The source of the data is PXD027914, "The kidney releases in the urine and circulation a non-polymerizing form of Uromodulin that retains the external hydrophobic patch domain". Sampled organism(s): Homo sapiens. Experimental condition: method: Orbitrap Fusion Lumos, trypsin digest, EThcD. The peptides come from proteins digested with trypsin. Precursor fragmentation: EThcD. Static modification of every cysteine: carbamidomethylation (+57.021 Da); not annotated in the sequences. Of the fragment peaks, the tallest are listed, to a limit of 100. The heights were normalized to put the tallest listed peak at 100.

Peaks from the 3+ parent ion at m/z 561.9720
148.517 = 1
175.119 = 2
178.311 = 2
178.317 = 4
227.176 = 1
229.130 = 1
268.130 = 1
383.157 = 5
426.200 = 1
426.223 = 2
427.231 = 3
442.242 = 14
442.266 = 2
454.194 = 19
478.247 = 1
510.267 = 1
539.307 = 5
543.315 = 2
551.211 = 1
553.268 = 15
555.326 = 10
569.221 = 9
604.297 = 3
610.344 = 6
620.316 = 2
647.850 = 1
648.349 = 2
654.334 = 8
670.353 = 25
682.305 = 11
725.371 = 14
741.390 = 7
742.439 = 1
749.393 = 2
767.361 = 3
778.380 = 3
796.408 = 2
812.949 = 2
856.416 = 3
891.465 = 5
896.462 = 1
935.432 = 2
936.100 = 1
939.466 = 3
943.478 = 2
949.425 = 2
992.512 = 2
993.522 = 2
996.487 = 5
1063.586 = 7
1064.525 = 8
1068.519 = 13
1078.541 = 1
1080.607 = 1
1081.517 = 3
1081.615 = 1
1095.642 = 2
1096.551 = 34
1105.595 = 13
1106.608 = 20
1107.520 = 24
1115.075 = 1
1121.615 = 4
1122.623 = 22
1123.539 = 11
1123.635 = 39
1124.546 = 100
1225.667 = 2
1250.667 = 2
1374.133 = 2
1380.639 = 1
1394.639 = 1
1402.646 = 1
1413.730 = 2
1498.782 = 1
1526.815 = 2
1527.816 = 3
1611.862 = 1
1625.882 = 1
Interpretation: GLLCDPNRLPPYLR, very likely, 90%
Modified residues: only the fixed ones | Elemental formula: C75H122N22O20S | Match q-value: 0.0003 | Protein match: Melanotransferrin (MELTF, P08582) | Location: 354-367 | Measured neutral mass: 1682.894 Da | Residues whose order the peaks leave open: G1-L2, L3-D5, P6-R8, L9-P11
Peaks accounted for: 175.119 -> y1; 555.326 -> z9^2; 742.439 -> z6; 749.393 -> z12^2; 943.478 -> c8; 1225.667 -> z10+H; 1250.667 -> c11; 1413.730 -> c12; 1498.782 -> z12+H; 1526.815 -> c13; 1527.816 -> c13 M+1; 1611.862 -> z13+H